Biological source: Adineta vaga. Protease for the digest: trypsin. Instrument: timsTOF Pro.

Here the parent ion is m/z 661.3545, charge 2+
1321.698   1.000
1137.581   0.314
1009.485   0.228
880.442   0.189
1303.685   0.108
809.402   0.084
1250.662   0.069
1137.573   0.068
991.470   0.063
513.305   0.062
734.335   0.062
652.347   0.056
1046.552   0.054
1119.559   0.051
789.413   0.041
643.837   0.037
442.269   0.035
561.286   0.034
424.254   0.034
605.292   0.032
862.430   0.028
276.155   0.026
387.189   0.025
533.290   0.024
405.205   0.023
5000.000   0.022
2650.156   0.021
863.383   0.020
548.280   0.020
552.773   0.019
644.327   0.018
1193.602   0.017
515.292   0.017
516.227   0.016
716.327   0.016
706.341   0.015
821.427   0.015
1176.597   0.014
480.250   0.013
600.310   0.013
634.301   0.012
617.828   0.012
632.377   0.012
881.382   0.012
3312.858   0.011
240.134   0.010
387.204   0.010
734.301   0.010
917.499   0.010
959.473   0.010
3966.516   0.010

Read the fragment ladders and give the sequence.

Precursor m/z 661.3545, charge 2+, neutral mass 1320.694 Da.

y ladder as read from the C-terminus, with water plus a proton (19.018) as the base:
y2 276.155: +257.137 = a gap (could be E + K, or R + T, in either order)
y4 533.290: +257.135 = a gap (could be A + W, or E + K, or R + T, in either order)
y6 809.402: +276.112 = a gap (could be E + F, in either order)
y7 880.442: +71.040 = A
y8 1009.485: +129.043 = E
y9 1137.581: +128.096 = K
y10 1250.662: +113.081 = L/I
End of the y ladder to MH+: 71.04 = A

The b ladder begins at 1.007 (a proton) and is read from the N-terminus:
b(n) 442.269: +441.262 = unidentified residues
b(n) 513.305: +71.036 = A
b(n) 789.413: +276.108 = a gap (could be E + F, in either order)
b(n) 917.499: +128.086 = K
b(n) 1046.552: +129.053 = E
End of the b ladder to MH+ - H2O: 257.14 = a gap (could be E + K, or R + T, in either order)

Reading, N- to C-terminus: ALKEA[gap 276.108]KE[gap 257.137] (unresolved stretches are given as masses). Any L could be I.

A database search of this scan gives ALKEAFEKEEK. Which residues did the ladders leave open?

276.108 Da is FE, whose residues add up to 276.111.
257.137 Da is EK, whose residues add up to 257.138.
The whole peptide comes to 1320.693 Da, against 1320.694 measured.

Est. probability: 99%
Peaks accounted for:
  276.155 y2+
  533.290 y4+
  809.402 y6+
  880.442 y7+
  1009.485 y8+
  1137.581 y9+
  1250.662 y10+
  442.269 b4+
  513.305 b5+
  789.413 b7+
  917.499 b8+
  1046.552 b9+
  387.189 y3-H2O+
  644.327 y5-H2O+
  862.430 y7-H2O+
  991.470 y8-H2O+
  1119.559 y9-H2O+
  424.254 b4-H2O+
  652.347 prec-H2O++
  1321.698 prec+
  516.227 EKEE internal